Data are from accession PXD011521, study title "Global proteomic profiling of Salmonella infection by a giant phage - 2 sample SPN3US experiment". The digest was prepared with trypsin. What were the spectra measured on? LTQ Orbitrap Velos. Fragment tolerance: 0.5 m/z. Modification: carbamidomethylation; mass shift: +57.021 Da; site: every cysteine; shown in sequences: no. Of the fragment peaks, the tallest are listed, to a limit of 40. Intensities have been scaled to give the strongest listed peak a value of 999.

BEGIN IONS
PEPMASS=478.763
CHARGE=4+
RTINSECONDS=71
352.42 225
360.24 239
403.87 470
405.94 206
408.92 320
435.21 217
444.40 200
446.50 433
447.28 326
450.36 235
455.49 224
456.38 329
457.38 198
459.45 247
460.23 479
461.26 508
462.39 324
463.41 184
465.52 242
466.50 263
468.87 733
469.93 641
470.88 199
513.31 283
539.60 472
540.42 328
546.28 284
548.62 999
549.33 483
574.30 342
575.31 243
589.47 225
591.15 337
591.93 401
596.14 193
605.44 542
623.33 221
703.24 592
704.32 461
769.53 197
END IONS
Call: LKQPAN(+0.98)ATVTAIEQAVEK (confidence 0.40); alternatively LKQ(+0.98)PANATVTAIEQAVEK (confidence 0.40); alternatively something else (confidence 0.20)
These differ only in where the modification sits.
Neutral mass: 1911.023 Da
Matched peaks (first sequence): y6+ 703.24; b12++ 605.44; y5+ 574.30; b10++ 513.31; y8++ 444.40; b15++ 769.53